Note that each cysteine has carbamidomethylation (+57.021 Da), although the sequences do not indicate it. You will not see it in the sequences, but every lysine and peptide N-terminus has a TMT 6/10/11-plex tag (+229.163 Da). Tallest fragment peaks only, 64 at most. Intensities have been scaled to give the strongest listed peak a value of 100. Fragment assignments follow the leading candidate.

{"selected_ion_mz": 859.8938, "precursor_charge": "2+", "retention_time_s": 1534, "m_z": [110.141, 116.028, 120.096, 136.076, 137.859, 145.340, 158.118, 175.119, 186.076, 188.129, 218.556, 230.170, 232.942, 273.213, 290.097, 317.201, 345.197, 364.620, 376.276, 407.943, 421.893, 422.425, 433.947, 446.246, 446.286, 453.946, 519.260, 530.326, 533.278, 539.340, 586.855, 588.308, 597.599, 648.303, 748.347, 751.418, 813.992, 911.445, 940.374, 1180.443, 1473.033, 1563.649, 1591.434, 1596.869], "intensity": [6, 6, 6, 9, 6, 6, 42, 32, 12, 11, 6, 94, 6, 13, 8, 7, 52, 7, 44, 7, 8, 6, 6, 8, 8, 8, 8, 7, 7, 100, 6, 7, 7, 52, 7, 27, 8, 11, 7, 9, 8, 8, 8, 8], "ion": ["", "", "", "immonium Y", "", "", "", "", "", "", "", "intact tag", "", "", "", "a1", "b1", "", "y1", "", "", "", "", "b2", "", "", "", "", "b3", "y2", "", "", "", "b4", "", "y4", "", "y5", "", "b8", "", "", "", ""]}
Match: DTSDCCPDYK
Estimated confidence: 99%
Alternative assignments: none
PTMs: only the fixed ones; Backbone bonds with an ion: 8 of 9; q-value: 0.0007; Organism: Mus musculus; Neutral mass: 1717.773 Da

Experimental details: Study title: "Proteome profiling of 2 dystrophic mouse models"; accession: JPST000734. The sample originates from Mus musculus. Sample conditions: strain: C57BL/6 background; material: tibialis anterior muscle; health: mixed: healthy and Duchenne muscular dystrophy models; time: 80 weeks of age; multiplexed genotypes: wild type, mdx, mdx52 (3 mice each); fraction: IEF fraction 08. Enzyme used for proteolysis: trypsin. Spectra were acquired by HCD fragmentation; the instrument was Q Exactive.